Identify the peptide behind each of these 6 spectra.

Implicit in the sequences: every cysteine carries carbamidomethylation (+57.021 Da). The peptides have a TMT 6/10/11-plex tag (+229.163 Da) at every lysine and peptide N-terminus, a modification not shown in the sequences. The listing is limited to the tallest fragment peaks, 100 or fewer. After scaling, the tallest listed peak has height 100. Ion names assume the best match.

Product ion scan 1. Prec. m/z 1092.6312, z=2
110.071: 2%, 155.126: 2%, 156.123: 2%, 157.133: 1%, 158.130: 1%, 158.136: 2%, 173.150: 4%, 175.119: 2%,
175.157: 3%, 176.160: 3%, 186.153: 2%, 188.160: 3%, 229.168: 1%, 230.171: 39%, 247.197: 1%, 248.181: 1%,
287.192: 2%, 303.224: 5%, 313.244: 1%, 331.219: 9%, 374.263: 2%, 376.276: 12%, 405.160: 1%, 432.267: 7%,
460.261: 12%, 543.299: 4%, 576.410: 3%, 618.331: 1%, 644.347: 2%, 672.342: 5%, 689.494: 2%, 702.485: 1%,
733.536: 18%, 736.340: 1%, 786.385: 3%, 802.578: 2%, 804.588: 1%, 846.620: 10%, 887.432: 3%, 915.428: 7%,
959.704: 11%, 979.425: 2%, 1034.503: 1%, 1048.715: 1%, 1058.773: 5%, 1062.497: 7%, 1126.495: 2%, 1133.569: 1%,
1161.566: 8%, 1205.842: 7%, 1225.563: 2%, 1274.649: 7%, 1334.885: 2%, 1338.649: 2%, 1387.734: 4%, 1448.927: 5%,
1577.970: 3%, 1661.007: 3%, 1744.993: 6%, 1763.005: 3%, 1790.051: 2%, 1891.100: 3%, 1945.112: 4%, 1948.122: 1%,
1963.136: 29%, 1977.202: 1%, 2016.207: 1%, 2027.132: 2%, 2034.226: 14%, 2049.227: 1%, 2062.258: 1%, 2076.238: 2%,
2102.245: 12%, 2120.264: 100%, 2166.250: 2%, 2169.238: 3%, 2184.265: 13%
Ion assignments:
y1 +K: 376.276
y2 +K: 733.536
y3 +I: 846.620
y4 +L: 959.704
y5 +V: 1058.773
y6 +F: 1205.842
y7 +E: 1334.885
y8 +N: 1448.927
y9 +E: 1577.970
b1 +T: 331.219
b2 +E: 460.261
b4 +M(+15.99)E: 736.340
b6 +NE: 979.425
b7 +F: 1126.495
b8 +V: 1225.563
b9 +L: 1338.649
y10-CH4SO: 1661.007
y11-CH4SO: 1790.051
b3-CH4SO: 543.299
b4-CH4SO: 672.342
b5-CH4SO: 786.385
b6-CH4SO: 915.428
b7-CH4SO: 1062.497
b8-CH4SO: 1161.566
b9-CH4SO: 1274.649
b10-CH4SO: 1387.734
b11-CH4SO: 1744.993
a1: 303.224
a2: 432.267
prec: 2184.265
cleaved tag: 230.171
Rank 1: TEM(+15.99)ENEFVLIKK
ID confidence: secure, 99%
Other candidates: none
Mass error: -0.1 ppm
Backbone bonds with an ion: 11 of 11
Precursor neutral mass: 2183.248 Da

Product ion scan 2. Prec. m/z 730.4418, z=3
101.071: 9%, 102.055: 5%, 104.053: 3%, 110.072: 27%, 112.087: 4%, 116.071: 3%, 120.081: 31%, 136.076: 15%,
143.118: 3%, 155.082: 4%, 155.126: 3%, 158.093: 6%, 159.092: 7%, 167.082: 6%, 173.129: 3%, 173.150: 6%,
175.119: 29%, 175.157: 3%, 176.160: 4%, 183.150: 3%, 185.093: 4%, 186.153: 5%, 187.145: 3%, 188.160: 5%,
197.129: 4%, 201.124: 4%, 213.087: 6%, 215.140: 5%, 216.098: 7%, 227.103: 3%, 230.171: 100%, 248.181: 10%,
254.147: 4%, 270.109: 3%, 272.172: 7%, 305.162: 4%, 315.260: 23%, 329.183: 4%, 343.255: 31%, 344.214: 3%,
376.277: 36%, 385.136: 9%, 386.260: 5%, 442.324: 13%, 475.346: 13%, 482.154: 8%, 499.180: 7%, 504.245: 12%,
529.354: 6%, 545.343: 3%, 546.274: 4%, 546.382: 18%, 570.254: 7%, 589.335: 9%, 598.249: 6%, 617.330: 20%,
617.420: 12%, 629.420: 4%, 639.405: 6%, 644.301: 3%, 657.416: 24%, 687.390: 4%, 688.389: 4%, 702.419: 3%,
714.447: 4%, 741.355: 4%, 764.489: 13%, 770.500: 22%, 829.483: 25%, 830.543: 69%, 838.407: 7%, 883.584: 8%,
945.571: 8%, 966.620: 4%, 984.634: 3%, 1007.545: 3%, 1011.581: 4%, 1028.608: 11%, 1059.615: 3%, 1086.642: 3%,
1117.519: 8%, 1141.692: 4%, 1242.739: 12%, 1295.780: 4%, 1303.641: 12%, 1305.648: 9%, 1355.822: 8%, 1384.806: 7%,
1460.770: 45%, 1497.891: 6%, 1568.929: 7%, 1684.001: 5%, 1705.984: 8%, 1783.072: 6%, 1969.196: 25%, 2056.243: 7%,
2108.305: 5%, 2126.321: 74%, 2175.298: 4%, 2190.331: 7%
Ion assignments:
y1 +R: 175.119
y5: 830.543
y6 +D: 945.571
b1 +I: 343.255
b2 +V: 442.324
b3 +S: 529.354
b4 +Q: 657.416
b5 +L: 770.500
b6 +L: 883.584
b7 +T: 984.634
y1-NH3: 158.093
y7-CH4SO: 1028.608
y8-CH4SO: 1141.692
y9-CH4SO: 1242.739
y10-CH4SO: 1355.822
y13-CH4SO: 1684.001
y14-CH4SO: 1783.072
b4-H2O: 639.405
b7-H2O: 966.620
b10-CH4SO: 1295.780
a1: 315.260
a4: 629.420
internal-SQL: 329.183
Imm-Q: 101.071
Imm-M: 104.053
Imm-R-NH3: 112.087
cleaved tag: 230.171
Rank 1: IVSQLLTLM(+15.99)DGLKQR
ID confidence: secure, 99%
Other candidates: none
Mass error: +0.8 ppm
Backbone bonds with an ion: 10 of 14
Precursor neutral mass: 2188.304 Da

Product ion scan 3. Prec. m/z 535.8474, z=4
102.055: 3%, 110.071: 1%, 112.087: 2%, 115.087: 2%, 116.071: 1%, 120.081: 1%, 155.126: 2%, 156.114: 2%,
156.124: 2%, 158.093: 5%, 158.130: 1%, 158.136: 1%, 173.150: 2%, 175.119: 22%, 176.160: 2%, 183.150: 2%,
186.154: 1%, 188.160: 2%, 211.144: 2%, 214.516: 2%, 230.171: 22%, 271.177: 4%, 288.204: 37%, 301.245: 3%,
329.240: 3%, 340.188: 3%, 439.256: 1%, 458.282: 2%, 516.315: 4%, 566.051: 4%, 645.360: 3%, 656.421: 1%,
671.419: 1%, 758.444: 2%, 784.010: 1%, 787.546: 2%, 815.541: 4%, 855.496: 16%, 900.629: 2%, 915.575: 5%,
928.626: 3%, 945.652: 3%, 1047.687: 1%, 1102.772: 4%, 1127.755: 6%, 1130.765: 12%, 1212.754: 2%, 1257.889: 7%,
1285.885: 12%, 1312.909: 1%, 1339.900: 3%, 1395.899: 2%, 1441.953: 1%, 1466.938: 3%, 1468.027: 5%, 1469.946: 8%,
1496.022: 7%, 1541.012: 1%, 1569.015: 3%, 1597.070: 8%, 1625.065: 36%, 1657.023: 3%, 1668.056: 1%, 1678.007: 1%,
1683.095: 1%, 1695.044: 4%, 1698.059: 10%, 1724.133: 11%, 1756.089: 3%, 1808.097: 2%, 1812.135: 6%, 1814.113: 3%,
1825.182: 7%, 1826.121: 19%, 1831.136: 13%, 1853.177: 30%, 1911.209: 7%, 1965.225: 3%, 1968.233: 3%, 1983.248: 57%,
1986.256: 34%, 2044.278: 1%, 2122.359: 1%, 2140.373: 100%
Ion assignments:
y1 +R: 175.119
y2 +L: 288.204
y4 +VE: 516.315
y5 +E: 645.360
y6 +L: 758.444
y7 +P: 855.496
y8 +K: 1212.754
y10 +KL: 1683.095
y11 +E: 1812.135
b1 +V: 329.240
b2 +E: 458.282
b3 +K: 815.541
b4 +L: 928.626
b5 +K: 1285.885
b7 +PL: 1496.022
b8 +E: 1625.065
b9 +V: 1724.133
b10 +E: 1853.177
y1-NH3: 158.093
y2-NH3: 271.177
a1: 301.245
a3: 787.546
a4: 900.629
a5: 1257.889
a7: 1468.027
a8: 1597.070
a10: 1825.182
prec: 2140.373
internal-PLE: 340.188
internal-PLEV: 439.256
Imm-E: 102.055
Imm-R-NH3: 112.087
cleaved tag: 230.171
Rank 1: VEKLKPLEVELR
ID confidence: secure, 99%
Other candidates: none
Mass error: +0.2 ppm
Backbone bonds with an ion: 11 of 11
Precursor neutral mass: 2139.360 Da

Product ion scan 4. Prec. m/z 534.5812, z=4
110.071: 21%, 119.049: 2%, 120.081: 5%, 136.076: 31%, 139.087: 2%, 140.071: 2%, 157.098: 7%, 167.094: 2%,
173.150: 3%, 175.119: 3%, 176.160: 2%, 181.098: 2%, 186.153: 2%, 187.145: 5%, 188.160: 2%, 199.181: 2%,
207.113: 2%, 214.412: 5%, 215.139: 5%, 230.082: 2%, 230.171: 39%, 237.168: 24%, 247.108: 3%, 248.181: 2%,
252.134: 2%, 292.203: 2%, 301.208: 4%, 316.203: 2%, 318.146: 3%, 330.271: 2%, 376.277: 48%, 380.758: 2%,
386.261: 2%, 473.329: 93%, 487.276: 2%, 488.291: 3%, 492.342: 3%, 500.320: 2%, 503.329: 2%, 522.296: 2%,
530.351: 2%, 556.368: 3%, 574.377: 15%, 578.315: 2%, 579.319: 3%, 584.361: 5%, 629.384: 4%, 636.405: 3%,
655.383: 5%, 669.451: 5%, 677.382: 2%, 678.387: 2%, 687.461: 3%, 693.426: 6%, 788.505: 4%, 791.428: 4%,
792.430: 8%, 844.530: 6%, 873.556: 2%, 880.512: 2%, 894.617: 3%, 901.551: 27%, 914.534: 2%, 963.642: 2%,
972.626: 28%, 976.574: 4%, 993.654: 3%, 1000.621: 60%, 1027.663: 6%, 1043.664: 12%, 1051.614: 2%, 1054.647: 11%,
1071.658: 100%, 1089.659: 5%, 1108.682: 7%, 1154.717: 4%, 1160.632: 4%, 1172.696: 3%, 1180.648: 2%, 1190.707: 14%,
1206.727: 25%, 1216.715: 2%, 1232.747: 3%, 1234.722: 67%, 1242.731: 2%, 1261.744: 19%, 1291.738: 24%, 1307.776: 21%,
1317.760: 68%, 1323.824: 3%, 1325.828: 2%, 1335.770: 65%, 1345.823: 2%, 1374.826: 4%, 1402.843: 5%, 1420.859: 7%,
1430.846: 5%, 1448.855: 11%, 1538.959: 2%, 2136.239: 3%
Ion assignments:
y1 +K: 376.277
y2 +P: 473.329
y2^2: 237.168
y3 +T: 574.377
y4 +L: 687.461
b1 +A: 301.208
b3 +GE: 487.276
b4 +K: 844.530
b5 +G: 901.551
b6 +V: 1000.621
b7 +A: 1071.658
b8 +Y: 1234.722
b9 +T: 1335.770
b10 +L: 1448.855
y3-H2O: 556.368
y4-H2O: 669.451
b8-H2O: 1216.715
b9-H2O: 1317.760
b10-H2O: 1430.846
a5: 873.556
a6: 972.626
a7: 1043.664
a8: 1206.727
a9: 1307.776
a10: 1420.859
internal-GV: 157.098
internal-TL-CO: 187.145
internal-TL: 215.139
Imm-Y: 136.076
cleaved tag: 230.171
Rank 1: AGEKGVAYTLLTPK
ID confidence: secure, 99%
Other candidates: none
Mass error: -0.6 ppm
Backbone bonds with an ion: 12 of 13
Precursor neutral mass: 2134.296 Da

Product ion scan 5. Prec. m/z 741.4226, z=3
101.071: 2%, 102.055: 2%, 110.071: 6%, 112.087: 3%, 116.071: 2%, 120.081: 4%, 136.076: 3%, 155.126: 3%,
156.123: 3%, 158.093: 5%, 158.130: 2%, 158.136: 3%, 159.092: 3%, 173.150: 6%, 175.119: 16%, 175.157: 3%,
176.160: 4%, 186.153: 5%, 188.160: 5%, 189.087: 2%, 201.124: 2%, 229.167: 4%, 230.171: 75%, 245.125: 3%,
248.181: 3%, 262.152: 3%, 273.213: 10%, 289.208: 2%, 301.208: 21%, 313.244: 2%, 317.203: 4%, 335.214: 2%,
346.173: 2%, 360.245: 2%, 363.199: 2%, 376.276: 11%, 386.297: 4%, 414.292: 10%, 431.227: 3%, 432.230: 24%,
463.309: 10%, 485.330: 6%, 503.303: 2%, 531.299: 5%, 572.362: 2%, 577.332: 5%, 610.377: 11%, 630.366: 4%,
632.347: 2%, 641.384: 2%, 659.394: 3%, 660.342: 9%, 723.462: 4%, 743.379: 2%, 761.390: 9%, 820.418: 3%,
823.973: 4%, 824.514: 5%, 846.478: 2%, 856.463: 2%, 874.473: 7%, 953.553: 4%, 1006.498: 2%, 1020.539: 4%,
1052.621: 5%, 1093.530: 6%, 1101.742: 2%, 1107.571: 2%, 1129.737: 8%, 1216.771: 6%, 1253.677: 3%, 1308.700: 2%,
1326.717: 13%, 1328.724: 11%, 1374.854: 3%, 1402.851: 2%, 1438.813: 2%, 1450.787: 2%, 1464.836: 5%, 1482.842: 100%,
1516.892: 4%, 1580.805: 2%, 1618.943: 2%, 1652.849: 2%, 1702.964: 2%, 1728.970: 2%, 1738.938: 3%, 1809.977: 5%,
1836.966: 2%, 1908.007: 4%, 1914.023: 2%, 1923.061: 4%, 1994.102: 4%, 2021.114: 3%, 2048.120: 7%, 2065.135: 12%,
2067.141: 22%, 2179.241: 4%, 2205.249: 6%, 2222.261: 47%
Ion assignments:
y1 +R: 175.119
y2 +S: 262.152
y3 +T: 363.199
y5 +TL: 577.332
y7 +NE: 820.418
y8 +W: 1006.498
y9 +S: 1093.530
y10 +K: 1450.787
b1 +A: 301.208
b2 +I: 414.292
b3 +A: 485.330
b4 +S: 572.362
b5 +S: 659.394
b7 +LK: 1129.737
b8 +S: 1216.771
b9 +W: 1402.851
b10 +N: 1516.892
y1-NH3: 158.093
y2-NH3: 245.125
y3-NH3: 346.173
b5-H2O: 641.384
b12-H2O: 1728.970
a1: 273.213
a2: 386.297
a7: 1101.742
a9: 1374.854
prec: 2222.261
Imm-E: 102.055
Imm-R-NH3: 112.087
Imm-W: 159.092
cleaved tag: 230.171
Rank 1: AIASSLKSWNETLTSR
ID confidence: secure, 99%
Other candidates: none
Mass error: -0.6 ppm
Backbone bonds with an ion: 14 of 15
Precursor neutral mass: 2221.246 Da

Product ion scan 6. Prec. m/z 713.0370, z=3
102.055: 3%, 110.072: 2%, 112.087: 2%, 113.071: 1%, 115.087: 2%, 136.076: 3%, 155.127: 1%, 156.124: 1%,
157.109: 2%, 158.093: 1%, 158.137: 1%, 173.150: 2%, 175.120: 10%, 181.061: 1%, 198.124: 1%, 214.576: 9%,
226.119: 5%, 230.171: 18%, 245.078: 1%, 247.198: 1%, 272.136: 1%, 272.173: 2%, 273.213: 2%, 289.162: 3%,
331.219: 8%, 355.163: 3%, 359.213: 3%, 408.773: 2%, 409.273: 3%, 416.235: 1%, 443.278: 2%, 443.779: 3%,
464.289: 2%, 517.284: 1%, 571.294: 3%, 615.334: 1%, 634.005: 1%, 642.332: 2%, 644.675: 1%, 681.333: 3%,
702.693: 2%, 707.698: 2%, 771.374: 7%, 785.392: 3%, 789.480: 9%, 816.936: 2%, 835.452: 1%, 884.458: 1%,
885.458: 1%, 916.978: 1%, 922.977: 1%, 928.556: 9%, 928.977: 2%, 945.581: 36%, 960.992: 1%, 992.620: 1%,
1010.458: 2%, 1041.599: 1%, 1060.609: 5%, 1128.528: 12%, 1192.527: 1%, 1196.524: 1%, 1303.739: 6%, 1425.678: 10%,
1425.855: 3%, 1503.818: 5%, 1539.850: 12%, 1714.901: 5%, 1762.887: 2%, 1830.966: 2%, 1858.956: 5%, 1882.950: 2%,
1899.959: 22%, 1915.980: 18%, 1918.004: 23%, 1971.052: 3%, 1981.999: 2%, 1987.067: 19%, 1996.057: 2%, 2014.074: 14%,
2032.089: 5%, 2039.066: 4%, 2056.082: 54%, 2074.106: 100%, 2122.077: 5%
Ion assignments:
y1 +R: 175.120
y4^2 +RKQ: 408.773
y5 +E: 945.581
y6 +D: 1060.609
b1 +E: 359.213
b8: 1192.527
y1-H2O: 157.109
y1-NH3: 158.093
y5-NH3: 928.556
y5-H2O^2: 464.289
y12-CH4SO: 1714.901
b3-CH4SO: 571.294
b4-CH4SO: 642.332
b5-CH4SO: 771.374
b6-CH4SO: 884.458
b8-CH4SO: 1128.528
a1: 331.219
Imm-E: 102.055
Imm-R-NH3: 112.087
cleaved tag: 230.171
Rank 1: EM(+15.99)EAELEDERKQR
ID confidence: probable, 90%
Other candidates: none
Mass error: +0.2 ppm
Backbone bonds with an ion: 5 of 12
Precursor neutral mass: 2136.089 Da

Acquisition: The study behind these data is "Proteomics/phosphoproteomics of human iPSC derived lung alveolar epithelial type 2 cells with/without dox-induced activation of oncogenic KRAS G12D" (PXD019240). The origin of the sample is Homo sapiens. Digestion: trypsin. The spectra were recorded on Q Exactive HF-X. Where isotope peaks gave a fragment's charge, it was converted to its singly charged m/z.